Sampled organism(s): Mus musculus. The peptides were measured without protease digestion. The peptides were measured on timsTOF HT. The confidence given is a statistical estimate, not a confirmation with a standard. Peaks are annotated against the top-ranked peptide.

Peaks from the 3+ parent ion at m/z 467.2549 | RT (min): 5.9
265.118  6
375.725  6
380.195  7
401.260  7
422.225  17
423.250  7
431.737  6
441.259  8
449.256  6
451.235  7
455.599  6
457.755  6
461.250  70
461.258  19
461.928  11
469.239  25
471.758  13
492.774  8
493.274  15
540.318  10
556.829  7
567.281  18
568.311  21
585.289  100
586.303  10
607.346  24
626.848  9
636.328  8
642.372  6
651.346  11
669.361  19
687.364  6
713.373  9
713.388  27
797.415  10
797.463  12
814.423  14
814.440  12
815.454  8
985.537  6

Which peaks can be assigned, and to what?
265.12 int YT, 422.23 y4, 461.25 precursor-H2O+++, 469.24 b5-H2O, 492.77 y9++, 556.83 y10++, 567.28 y5-H2O, 568.31 b6-H2O, 585.29 y5, 607.35 y11++, 626.85 y12-H2O++, 669.36 b7-H2O, 687.36 b7, 713.39 y6, 797.42 y7-NH3, 797.46 b8-H2O, 814.42 y7, 815.45 b8

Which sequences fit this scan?
EGTKAVTKYTSSK
Est. probability: 99%
Runners-up: nothing close

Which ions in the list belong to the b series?
b7 and b8.

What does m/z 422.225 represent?
That peak, m/z 422.225, is y4: the last 4 residues (TSSK), charge 1+.